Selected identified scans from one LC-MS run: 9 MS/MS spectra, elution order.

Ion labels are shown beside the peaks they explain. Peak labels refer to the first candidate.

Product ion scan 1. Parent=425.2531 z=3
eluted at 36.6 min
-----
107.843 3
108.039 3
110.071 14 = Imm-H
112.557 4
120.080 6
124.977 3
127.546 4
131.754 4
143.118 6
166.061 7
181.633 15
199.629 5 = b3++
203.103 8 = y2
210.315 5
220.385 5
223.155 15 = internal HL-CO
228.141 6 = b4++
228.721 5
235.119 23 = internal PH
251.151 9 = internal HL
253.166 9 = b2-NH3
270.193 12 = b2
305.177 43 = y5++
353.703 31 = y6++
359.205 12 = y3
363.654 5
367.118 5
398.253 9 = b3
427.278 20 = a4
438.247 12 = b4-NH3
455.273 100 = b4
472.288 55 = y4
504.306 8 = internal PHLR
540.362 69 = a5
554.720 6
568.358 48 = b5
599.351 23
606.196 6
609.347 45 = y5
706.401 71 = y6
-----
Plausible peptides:
* RIQGIPHLRPS: 0.99

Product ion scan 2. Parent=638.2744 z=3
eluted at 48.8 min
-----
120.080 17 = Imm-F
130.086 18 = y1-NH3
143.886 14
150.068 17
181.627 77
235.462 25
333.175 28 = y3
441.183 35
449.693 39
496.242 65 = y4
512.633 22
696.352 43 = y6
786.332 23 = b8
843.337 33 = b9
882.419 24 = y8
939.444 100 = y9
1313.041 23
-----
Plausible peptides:
* GGDFTHGNGMGGESIYGEK: 0.90

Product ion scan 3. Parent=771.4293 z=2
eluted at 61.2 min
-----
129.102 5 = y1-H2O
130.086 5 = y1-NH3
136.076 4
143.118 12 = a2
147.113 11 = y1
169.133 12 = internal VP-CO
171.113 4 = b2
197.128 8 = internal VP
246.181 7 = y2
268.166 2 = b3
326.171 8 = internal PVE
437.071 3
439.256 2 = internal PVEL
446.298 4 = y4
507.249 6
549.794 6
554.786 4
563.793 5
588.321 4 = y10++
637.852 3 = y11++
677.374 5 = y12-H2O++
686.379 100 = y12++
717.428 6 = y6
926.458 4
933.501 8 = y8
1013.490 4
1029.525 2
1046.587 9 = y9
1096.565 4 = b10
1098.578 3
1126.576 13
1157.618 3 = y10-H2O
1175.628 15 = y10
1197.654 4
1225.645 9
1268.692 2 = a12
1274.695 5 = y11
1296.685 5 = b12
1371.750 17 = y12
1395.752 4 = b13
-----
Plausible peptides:
* AVPVELTDRDSLVK: 0.99

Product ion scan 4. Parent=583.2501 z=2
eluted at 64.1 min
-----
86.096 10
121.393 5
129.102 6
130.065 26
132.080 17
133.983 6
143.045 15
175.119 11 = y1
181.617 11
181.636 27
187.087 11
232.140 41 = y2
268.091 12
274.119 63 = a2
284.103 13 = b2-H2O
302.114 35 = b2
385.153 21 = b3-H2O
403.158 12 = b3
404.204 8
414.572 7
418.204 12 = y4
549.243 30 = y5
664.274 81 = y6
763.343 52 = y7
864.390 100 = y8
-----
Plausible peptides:
* DWTVDMADGR: 0.99

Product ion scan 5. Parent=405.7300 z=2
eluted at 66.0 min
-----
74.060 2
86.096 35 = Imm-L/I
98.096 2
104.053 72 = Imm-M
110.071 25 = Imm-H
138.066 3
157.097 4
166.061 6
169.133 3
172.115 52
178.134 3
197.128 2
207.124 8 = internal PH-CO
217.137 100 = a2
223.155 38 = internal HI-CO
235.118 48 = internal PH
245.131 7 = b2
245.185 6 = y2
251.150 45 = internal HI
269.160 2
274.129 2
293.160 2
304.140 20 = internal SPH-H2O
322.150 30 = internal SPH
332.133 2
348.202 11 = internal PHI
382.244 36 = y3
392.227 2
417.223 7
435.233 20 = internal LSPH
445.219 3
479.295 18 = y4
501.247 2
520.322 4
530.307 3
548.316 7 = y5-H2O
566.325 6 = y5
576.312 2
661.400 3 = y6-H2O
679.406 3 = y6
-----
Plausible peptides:
* MLSPHIL: 0.98

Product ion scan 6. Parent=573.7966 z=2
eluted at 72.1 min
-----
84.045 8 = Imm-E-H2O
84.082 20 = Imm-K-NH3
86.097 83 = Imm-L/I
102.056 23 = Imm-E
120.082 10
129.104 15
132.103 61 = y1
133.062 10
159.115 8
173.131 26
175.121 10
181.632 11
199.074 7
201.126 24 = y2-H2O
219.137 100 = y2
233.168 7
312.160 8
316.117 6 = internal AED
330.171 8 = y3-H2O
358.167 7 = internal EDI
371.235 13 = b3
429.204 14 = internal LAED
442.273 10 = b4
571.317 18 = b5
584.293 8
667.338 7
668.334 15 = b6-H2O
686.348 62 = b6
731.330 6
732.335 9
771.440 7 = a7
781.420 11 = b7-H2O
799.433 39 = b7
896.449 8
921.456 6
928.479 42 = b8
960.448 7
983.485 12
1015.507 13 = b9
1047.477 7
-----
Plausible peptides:
* KELAEDIESL: 0.99

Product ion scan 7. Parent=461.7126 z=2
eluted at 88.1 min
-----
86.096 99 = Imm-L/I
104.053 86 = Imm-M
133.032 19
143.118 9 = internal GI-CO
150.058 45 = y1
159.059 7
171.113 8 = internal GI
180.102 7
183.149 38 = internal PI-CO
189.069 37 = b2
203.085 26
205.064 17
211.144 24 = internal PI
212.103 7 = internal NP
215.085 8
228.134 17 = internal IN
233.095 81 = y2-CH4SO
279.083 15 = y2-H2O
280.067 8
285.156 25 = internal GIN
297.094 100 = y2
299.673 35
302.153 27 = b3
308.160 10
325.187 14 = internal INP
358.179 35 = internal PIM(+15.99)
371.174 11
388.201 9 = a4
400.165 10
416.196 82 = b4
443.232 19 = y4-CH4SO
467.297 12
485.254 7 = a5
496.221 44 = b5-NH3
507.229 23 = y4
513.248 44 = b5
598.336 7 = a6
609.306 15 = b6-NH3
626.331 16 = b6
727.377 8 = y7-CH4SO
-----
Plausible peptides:
* MGINPIM(+15.99)M: 0.98

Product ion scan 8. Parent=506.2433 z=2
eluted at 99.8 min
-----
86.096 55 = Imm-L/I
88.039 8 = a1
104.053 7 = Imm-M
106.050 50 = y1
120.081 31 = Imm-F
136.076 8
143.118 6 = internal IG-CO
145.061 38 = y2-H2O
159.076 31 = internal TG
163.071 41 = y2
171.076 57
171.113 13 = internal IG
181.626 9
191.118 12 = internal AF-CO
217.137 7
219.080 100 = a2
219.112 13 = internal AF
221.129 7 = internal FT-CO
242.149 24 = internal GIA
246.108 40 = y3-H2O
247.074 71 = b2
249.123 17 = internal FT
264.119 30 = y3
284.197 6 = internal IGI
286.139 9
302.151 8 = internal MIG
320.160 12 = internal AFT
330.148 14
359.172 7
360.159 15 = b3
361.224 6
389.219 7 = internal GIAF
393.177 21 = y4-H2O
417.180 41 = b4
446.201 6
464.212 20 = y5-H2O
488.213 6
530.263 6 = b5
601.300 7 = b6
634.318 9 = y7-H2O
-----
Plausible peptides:
* DMIGIAFTGS: 0.99

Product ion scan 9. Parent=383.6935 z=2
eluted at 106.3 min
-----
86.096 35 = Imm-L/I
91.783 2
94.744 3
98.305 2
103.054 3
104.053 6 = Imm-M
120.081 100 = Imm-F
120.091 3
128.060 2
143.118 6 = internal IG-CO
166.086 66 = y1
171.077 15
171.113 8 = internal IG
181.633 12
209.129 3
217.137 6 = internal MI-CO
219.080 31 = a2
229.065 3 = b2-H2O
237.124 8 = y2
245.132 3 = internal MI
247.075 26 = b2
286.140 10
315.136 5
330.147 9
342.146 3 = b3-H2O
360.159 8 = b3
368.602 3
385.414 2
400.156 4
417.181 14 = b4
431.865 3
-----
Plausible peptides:
* DMIGIAF: 0.98

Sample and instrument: Sample origin: Arabidopsis thaliana. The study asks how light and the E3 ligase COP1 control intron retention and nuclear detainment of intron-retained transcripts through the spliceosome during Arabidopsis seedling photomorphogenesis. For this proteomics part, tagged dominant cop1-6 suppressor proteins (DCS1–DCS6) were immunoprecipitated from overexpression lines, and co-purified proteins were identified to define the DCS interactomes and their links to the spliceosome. Immunoprecipitation of tagged DCS proteins, on-bead Lys-C/trypsin digestion, StageTip cleanup; Easy-nLC 1200 with a 35 cm C18 column, 75 min gradient; Orbitrap Eclipse DDA with HCD fragmentation and ion-trap MS2. Sample details: genotype: DCS2 overexpression (YFP tag); treatment: immunoprecipitation bait DCS2 (YFP tag). Protease used: trypsin. Fragmentation mode: HCD.